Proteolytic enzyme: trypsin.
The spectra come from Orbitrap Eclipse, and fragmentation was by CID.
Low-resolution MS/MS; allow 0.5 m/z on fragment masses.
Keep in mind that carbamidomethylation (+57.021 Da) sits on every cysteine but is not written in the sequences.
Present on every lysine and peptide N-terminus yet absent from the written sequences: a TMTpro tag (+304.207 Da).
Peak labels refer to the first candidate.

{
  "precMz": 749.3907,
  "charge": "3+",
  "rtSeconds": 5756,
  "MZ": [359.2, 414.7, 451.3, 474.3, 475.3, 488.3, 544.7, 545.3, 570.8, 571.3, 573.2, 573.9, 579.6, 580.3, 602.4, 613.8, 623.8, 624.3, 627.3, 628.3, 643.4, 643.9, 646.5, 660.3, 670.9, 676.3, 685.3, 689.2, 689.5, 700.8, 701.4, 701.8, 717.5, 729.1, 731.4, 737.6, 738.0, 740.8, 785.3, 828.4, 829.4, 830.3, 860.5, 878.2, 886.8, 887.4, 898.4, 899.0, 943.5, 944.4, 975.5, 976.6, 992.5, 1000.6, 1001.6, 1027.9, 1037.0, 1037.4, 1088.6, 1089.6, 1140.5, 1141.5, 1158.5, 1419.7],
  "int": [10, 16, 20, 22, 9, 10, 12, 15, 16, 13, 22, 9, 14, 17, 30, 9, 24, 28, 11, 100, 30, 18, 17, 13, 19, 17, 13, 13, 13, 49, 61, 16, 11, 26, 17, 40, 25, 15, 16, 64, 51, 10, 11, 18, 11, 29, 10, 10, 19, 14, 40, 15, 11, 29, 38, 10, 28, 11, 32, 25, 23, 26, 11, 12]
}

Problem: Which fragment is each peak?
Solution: 359.2 y3; 474.3 y4; 660.3 y5; 731.4 y6; 828.4 y7; 414.7 y7++; 943.5 y8; 1000.6 y9; 1158.5 y11; 579.6 y11++; 646.5 b3; 860.5 b5; 975.5 b6; 1088.6 b7; 624.3 b9++; 887.4 b14++; 1037.0 b17++; 1140.5 y11-H2O; 1141.5 y11-NH3; 700.8 b11-H2O++; 717.5 a4; 643.4 b10-H2O++ or y5-NH3; 475.3 y4 M+1; 944.4 y8 M+1; 976.6 b6 M+1; 1089.6 b7 M+1

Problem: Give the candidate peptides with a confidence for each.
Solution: LIDVDDLGTGDPAWDLAR
Confidence: 0.99

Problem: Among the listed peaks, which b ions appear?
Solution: b3, b5, b6, b7, b9, b14 and b17.

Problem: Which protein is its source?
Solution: Aminoglycoside phosphotransferase domain-containing protein (KY5_1334c, A0A291Q418), residues 205 to 222.